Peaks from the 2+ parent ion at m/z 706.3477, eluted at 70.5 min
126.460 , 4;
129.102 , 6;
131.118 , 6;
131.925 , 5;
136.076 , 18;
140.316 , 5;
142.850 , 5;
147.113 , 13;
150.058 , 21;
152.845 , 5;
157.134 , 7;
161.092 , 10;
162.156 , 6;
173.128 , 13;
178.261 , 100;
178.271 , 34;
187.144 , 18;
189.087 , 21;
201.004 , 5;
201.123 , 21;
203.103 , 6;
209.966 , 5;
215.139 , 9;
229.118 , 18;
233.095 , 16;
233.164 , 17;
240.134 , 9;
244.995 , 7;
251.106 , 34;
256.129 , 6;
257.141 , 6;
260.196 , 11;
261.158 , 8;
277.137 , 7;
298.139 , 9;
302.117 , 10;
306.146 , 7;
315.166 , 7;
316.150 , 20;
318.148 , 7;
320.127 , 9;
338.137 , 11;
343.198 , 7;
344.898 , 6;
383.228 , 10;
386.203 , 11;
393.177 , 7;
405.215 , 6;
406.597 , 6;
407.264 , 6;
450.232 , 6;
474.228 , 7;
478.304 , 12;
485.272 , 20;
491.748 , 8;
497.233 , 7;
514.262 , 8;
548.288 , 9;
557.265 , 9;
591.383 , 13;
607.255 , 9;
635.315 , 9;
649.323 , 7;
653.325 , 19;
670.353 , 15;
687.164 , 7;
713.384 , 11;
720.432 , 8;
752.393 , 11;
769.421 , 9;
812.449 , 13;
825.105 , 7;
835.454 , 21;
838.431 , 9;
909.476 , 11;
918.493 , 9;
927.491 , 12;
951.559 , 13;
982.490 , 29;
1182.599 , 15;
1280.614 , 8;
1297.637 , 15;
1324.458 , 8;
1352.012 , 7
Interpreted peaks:
- 150.058: y1
- 251.106: y2
- 338.137: y3
- 201.123: b2
- 315.166: b3
- 386.203: b4
- 514.262: b5
- 670.353: b7
- 769.421: b8
- 927.491: b10
- 233.095: y2-H2O
- 320.127: y3-H2O
- 298.139: b3-NH3
- 497.233: b5-NH3
- 653.325: b7-NH3
- 752.393: b8-NH3
- 909.476: b10-H2O
- 173.128: a2
- 306.146: int SAF
- 343.198: int GVVS
- 393.177: int SAFS
- 405.215: int VSAF
Putative peptide: LSNAQGVVSAFSTM
Posterior probability: 0.99
Chemical formula: C60H98N16O21S
Error: -0.3 ppm
Matched intensity: 27%
Observed mass: 1410.681 Da
Specificity: one end was not made by the enzyme
Residues whose order the peaks leave open: L1-S2, G6-V7, S9-A10

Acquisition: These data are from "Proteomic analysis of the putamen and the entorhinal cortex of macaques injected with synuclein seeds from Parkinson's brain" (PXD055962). Sample details: organism: Papio (baboon). Enzymatic digestion was performed using trypsin. Fragmentation by HCD; spectra measured on Orbitrap Fusion Lumos.